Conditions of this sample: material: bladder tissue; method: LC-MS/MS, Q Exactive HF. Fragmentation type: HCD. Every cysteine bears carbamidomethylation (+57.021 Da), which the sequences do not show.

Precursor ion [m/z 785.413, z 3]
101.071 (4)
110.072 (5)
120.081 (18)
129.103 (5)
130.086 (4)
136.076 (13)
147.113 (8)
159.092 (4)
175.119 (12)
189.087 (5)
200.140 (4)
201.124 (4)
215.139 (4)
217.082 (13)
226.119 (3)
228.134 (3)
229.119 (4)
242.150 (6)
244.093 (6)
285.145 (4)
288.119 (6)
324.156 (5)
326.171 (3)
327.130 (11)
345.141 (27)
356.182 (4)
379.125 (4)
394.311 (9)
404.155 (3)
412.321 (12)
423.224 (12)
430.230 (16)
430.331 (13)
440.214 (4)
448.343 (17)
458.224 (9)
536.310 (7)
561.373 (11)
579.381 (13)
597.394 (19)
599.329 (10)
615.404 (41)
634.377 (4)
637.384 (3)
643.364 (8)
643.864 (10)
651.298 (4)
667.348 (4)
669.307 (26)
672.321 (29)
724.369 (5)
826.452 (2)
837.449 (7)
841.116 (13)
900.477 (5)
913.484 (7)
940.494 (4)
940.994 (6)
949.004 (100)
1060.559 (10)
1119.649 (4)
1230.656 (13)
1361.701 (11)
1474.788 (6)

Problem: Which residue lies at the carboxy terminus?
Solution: The residue is arginine (R).

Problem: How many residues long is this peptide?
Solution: It contains 22 residues.

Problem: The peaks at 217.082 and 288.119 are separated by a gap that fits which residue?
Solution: The separation is 71.037, consistent with alanine (A) at residue mass 71.037.

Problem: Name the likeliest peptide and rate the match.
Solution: TDAGIPPEVIMGIFSNISSIHR [0.99]

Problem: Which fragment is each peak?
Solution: 110.072 (immonium H); 120.081 (immonium F); 175.119 (y1); 189.087 (a2); 200.140 (int. NI-CO); 201.124 (int. IS); 217.082 (b2); 228.134 (int. NI); 229.119 (int. EV); 242.150 (int. AGI); 244.093 (int. DAG); 288.119 (b3); 324.156 (int. PPE); 326.171 (int. PEV); 327.130 (b4-H2O); 345.141 (b4); 423.224 (int. PPEV); 430.230 (a5); 440.214 (b5-H2O); 458.224 (b5); 536.310 (int. PPEVI); 599.329 (y5); 667.348 (int. PPEVIM); 826.452 (y7); 900.477 (y16++); 913.484 (y8); 940.494 (y17-NH3++); 940.994 (y17-NH3++ 13C); 949.004 (y17++); 1060.559 (y9); 1230.656 (y11); 1361.701 (y12); 1474.788 (y13)

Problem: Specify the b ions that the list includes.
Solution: b2, b3, b4 and b5.

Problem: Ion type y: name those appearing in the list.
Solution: y1, y5, y7, y8, y9, y11, y12, y13, y16 and y17.